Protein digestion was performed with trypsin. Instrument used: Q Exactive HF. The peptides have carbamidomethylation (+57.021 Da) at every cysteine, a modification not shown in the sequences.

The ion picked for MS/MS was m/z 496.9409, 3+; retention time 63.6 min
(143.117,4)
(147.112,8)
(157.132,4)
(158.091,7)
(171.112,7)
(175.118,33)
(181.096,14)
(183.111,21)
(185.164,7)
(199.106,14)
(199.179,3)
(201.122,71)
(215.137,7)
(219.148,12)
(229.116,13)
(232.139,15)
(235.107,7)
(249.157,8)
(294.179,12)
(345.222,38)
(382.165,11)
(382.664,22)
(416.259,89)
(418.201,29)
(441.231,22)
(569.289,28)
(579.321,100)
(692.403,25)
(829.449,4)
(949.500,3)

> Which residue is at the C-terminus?
R = arginine.

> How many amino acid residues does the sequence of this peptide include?
Number of residues: 13.

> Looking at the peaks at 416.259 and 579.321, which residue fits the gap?
Gap 163.062: tyrosine (Y), residue mass 163.063.

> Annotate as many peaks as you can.
y1 +R 175.118, y2 +G 232.139, y3 +L 345.222, y4 +A 416.259, y5 +Y 579.321, y6 +L 692.403, y8 +EQ 949.500, b2 +EV 229.116, y1-NH3 158.091, a2 201.122, internal LG-CO 143.117, internal LG 171.112, internal PT-H2O 181.096, internal PT 199.106, internal TI 215.137, internal YA 235.107, internal PTIE 441.231, internal PTIEQ 569.289

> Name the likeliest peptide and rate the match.
EVPTIEQLYALGR, probability 99%